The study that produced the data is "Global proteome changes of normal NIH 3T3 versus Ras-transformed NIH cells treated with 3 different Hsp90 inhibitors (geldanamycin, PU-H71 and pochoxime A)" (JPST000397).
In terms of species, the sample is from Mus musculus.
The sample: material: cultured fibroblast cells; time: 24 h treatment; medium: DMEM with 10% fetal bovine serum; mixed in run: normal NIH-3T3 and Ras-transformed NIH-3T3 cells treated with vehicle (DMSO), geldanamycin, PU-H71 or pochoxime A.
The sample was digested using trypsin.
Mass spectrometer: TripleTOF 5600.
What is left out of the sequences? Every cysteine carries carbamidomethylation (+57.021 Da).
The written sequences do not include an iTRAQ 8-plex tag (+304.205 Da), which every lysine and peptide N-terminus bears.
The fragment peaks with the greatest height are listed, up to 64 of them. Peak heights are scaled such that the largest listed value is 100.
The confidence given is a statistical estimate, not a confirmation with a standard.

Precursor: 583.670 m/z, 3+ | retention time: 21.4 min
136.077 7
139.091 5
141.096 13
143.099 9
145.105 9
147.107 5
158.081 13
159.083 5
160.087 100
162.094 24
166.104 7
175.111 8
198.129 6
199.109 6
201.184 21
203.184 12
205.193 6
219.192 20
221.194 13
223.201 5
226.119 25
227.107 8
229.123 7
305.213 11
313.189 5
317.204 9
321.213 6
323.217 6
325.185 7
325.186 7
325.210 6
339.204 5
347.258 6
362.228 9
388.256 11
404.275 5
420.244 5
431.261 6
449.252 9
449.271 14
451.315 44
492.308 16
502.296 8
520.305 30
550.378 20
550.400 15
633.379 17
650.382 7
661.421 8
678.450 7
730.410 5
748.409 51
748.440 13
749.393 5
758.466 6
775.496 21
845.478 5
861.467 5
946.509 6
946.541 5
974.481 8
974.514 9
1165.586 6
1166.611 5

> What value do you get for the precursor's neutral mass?
1747.988 Da; that is (m/z − 1.00728) times 3.

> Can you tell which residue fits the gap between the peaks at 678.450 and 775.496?
Observed 97.046, residue mass 97.053, matched to proline (P).

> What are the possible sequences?
1) GSALDPEPQVK, 0.99

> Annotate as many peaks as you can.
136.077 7 ?
139.091 5 ?
141.096 13 ?
143.099 9 ?
145.105 9 ?
147.107 5 ?
158.081 13 ?
159.083 5 ?
160.087 100 ?
162.094 24 ?
166.104 7 ?
175.111 8 ?
198.129 6 ?
199.109 6 ?
201.184 21 ?
203.184 12 ?
205.193 6 ?
219.192 20 ?
221.194 13 ?
223.201 5 ?
226.119 25 ?
227.107 8 ?
229.123 7 ?
305.213 11 intact tag
313.189 5 ?
317.204 9 ?
321.213 6 ?
323.217 6 ?
325.185 7 ?
325.186 7 internal-PQV
325.210 6 ?
339.204 5 ?
347.258 6 ?
362.228 9 b1
388.256 11 y4++
404.275 5 ?
420.244 5 ?
431.261 6 b2-H2O
449.252 9 ?
449.271 14 b2
451.315 44 y1
492.308 16 a3
502.296 8 b3-H2O
520.305 30 b3
550.378 20 y2
550.400 15 ?
633.379 17 b4
650.382 7 ?
661.421 8 y3-NH3
678.450 7 y3
730.410 5 b5-H2O
748.409 51 b5
748.440 13 ?
749.393 5 ?
758.466 6 y4-NH3
775.496 21 y4
845.478 5 b6
861.467 5 ?
946.509 6 a7
946.541 5 ?
974.481 8 ?
974.514 9 b7
1165.586 6 ?
1166.611 5 ?

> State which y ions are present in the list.
y1, y2, y3 and y4.

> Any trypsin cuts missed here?
No, none.

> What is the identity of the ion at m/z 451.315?
m/z 451.315 = y1; the last residue (K), charge 1+.